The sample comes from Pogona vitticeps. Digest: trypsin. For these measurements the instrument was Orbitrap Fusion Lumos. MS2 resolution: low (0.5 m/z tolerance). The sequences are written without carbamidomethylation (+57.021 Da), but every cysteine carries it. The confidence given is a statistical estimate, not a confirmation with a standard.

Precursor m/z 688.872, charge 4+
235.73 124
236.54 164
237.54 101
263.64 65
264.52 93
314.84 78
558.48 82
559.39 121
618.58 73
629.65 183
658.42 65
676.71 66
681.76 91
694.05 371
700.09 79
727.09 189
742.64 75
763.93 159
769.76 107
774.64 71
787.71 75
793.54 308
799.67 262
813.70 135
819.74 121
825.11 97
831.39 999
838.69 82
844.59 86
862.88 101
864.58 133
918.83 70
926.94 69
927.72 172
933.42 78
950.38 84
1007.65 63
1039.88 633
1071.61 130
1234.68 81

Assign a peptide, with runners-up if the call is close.
YVLAEVPKQVVEYYGSKGIAPGTQR [99%]

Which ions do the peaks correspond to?
y5+ at 558.48, y6+ at 629.65, y7+ at 742.64, y8+ at 799.67, y9+ at 927.72, y11+ at 1071.61, y12+ at 1234.68, y15++ at 813.70, y16++ at 862.88, y19++ at 1039.88, y21+++ at 769.76, y22+++ at 793.54